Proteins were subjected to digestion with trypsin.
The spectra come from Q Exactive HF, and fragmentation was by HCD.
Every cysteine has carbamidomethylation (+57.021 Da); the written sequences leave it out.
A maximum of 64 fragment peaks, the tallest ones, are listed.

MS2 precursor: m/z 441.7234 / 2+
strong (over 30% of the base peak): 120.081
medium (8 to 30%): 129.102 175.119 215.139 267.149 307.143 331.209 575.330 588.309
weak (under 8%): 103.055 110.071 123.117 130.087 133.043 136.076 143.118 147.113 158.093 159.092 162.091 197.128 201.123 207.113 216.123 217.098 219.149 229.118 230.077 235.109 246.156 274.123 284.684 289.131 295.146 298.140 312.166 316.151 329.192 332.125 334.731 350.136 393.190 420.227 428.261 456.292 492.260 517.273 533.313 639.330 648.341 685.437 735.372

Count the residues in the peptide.
It has 7 residues.

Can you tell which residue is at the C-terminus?
Lysine, i.e. K.

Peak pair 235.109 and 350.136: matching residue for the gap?
Here the gap is 115.027, a match for aspartate (D) with its residue mass of 115.027.

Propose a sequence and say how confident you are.
FSDLICK (firm)

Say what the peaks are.
120.081 imm. F, 307.143 y2, 129.102 y1-H2O, 207.113 a2, 735.372 y6, 316.151 int. SDL, 420.227 y3, 147.113 y1, 289.131 y2-H2O, 229.118 int. DL, 533.313 y4, 648.341 y5, 235.109 b2, 274.123 int. IC, 201.123 int. DL-CO, 130.087 y1-NH3, 350.136 b3, 298.140 int. SDL-H2O, 332.125 b3-H2O, 217.098 b2-H2O, 133.043 imm. C(cam)

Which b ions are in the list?
b2 and b3.